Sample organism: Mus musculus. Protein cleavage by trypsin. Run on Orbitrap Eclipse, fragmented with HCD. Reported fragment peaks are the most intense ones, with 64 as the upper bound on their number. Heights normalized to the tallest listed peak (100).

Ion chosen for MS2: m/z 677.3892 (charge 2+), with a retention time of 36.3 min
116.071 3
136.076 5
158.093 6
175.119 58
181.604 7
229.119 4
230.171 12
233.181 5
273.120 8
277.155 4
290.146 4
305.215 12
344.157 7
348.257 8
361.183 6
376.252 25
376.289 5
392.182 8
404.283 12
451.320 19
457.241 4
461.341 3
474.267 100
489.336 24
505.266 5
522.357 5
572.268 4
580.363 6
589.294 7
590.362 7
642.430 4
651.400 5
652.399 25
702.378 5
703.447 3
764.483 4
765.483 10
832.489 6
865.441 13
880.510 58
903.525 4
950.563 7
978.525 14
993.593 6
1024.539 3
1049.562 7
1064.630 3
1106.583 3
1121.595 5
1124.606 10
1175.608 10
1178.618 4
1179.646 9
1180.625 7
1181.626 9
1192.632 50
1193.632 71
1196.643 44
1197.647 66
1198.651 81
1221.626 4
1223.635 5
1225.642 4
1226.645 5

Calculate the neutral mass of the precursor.
It comes to 1352.764 Da, via (m/z − 1.00728) × 2.

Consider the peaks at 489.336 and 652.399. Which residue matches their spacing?
That is a gap of 163.063, so it matches tyrosine (Y) (residue mass 163.063).

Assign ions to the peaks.
  175.12 y1
  290.15 y2
  361.18 y3
  474.27 y4
  589.29 y5
  702.38 y6
  865.44 y7
  978.53 y8
  376.25 b1
  489.34 b2
  652.40 b3
  765.48 b4
  880.51 b5
  993.59 b6
  1064.63 b7
  158.09 y1-NH3
  273.12 y2-NH3
  344.16 y3-NH3
  457.24 y4-NH3
  572.27 y5-NH3
  348.26 a1
  461.34 a2
  229.12 internal ID
  277.16 internal IY
  392.18 internal YID
  505.27 internal IYID
  136.08 imm. Y
  305.22 cleaved tag

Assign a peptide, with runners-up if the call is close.
[+304.2071]-AIYIDIADR
Certainty: very strong